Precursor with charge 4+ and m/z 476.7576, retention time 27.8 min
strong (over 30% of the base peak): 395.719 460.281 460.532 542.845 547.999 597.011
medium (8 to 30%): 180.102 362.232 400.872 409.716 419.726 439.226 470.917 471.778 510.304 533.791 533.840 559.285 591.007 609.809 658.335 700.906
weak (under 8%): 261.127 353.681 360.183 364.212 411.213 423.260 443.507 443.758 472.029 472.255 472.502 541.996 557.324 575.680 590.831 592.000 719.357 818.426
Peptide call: GSNAKTRHTLPNGFLKY (0.60)
Measured neutral mass: 1903.001 Da
Peak labels: 423.260: y3, 419.726: y7 2+, 559.285: b6, 533.791: b10 2+, 411.213: y7-NH3 2+, 472.255: precursor-H2O 4+, 472.502: precursor-NH3 4+

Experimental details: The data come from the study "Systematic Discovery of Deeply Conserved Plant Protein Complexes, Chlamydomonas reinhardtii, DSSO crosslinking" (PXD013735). Derived from Chlamydomonas reinhardtii. Digestion enzyme: chymotrypsin. Fragment spectra were generated by CID and measured on Orbitrap Fusion Lumos.